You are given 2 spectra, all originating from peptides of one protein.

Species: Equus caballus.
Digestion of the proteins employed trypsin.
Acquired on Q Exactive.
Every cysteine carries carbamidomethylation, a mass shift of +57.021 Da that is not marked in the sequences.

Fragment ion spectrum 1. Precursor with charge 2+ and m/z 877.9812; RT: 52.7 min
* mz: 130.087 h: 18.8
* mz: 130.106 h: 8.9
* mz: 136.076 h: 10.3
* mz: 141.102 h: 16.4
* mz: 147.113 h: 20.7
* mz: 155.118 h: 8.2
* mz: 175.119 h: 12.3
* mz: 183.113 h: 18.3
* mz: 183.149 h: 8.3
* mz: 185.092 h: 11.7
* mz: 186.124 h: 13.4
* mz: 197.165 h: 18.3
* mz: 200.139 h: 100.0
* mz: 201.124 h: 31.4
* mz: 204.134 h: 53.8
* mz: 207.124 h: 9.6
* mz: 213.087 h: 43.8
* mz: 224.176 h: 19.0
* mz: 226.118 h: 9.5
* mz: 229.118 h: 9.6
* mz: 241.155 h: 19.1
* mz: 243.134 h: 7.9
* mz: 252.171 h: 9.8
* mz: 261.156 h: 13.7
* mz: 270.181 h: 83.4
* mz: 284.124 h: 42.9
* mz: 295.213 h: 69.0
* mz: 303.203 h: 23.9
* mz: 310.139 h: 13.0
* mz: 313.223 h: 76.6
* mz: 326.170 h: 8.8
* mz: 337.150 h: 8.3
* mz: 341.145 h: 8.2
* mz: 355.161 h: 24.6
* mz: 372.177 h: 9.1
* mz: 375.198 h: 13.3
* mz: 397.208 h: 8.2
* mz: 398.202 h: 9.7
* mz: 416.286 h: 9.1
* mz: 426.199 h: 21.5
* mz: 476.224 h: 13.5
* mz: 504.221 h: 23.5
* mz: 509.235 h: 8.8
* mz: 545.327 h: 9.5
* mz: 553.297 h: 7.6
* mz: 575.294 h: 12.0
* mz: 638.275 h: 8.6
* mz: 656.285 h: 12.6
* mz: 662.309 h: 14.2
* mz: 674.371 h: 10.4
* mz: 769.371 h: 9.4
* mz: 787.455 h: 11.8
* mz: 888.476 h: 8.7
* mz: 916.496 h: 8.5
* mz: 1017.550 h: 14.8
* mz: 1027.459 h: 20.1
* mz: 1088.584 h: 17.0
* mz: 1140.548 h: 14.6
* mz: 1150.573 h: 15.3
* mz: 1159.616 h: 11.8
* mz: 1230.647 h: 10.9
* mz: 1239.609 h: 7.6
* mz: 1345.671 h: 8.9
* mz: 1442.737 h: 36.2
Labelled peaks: 147.113 y1 +K, 204.134 y2 +G, 303.203 y3 +V, 416.286 y4 +L, 545.327 y5 +E, 674.371 y6 +E, 787.455 y7 +L, 916.496 y8 +E, 1017.550 y9 +T, 1088.584 y10 +A, 1159.616 y11 +A, 1230.647 y12 +A, 1345.671 y13 +D, 1442.737 y14 +P, 200.139 b2 +AK, 313.223 b3 +L, 130.087 y1-NH3, 186.124 y2-H2O, 183.113 b2-NH3, 295.213 b3-H2O, 185.092 internal PD-CO, 213.087 internal PD, 243.134 internal EL, 270.181 internal LVG, 284.124 internal PDA, 326.170 internal LPD, 355.161 internal PDAA, 372.177 internal ELE, 397.208 internal LPDA, 426.199 internal PDAAA
Rank 1: AKLPDAAATELEELVGK
Probability: 99%
Lower-ranked matches: none found

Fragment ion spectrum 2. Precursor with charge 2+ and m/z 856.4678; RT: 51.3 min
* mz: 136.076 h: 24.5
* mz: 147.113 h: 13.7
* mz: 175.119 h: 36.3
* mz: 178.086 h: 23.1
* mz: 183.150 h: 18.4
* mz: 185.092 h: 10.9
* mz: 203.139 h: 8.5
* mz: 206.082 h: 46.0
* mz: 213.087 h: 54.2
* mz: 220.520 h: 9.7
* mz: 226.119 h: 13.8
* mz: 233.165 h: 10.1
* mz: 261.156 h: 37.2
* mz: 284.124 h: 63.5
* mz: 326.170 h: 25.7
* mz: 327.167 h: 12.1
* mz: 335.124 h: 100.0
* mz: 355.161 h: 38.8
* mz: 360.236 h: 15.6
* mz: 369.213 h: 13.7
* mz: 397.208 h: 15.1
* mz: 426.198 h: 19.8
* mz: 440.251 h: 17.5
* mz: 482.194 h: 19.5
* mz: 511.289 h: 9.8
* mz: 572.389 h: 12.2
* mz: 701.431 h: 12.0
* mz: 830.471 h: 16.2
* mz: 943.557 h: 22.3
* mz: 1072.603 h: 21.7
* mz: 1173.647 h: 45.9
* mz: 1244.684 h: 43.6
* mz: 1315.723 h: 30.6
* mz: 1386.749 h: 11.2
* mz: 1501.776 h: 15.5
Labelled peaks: 175.119 y1 +R, 360.236 y3 +GK, 572.389 y5 +LV, 701.431 y6 +E, 830.471 y7 +E, 943.557 y8 +L, 1072.603 y9 +E, 1173.647 y10 +T, 1244.684 y11 +A, 1315.723 y12 +A, 1386.749 y13 +A, 1501.776 y14 +D, 326.170 b3 +LPD, 397.208 b4 +A, 183.150 a2, 369.213 a4, 284.124 internal PDA, 355.161 internal PDAA, 426.198 internal PDAAA
Rank 1: LPDAAATELEELVGKR
Probability: 99%
Lower-ranked matches: none found

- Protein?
  Vitamin D-binding protein (GC, F6T0P6).

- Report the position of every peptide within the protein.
  AKLPDAAATELEELVGK (442-458), LPDAAATELEELVGKR (444-459).

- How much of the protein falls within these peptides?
  4% of the sequence (18 out of 488 residues).